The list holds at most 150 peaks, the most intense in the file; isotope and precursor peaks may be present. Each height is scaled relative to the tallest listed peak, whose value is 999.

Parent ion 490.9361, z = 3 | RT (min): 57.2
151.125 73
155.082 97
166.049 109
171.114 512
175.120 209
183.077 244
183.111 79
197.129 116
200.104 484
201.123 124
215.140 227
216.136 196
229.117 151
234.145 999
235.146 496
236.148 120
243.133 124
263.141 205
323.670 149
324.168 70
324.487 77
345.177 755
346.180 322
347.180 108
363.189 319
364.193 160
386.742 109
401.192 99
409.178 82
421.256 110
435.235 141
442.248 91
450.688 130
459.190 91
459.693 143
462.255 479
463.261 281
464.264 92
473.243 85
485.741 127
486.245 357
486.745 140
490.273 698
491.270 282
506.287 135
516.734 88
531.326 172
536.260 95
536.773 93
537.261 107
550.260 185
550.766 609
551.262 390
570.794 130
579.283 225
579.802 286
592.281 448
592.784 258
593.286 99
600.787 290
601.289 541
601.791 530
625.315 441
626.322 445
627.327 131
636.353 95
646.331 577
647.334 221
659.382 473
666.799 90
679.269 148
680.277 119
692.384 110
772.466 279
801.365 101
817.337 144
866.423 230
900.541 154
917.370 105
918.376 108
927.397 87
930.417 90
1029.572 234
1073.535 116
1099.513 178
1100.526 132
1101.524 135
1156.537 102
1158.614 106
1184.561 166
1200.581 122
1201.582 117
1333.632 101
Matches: {"AQLEEQLQEVRK": "99%"}
Modified residues: none; Calculated monoisotopic mass: 1469.7838 Da; Mass error: +1.8 ppm; Cleavages seen: 7 of 11; Order not shown by the fragments: A1-Q2, E9-K12
Fragment annotation: 531.326 [y4] | 659.382 [y5] | 772.466 [y6] | 386.742 [y6^2] | 900.541 [y7] | 1029.572 [y8] | 1158.614 [y9] | 579.802 [y9^2] | 636.353 [y10^2] | 200.104 [b2] | 442.248 [y7-17^2] | 506.287 [y8-18^2] | 570.794 [y9-18^2] | 183.077 [b2-17]
Further peaks fit a co-eluting peptide: AVIHYRDDETMYVESK (4+, m/z 489.73): 171.114 [b2] | 234.145 [y2] | 363.189 [y3] | 421.256 [b4] | 462.255 [y4] | 1099.513 [b9]

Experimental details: Species: Mus musculus. Proteins were cut into peptides with trypsin. Spectra were acquired by HCD fragmentation; the instrument was Orbitrap Exploris 480.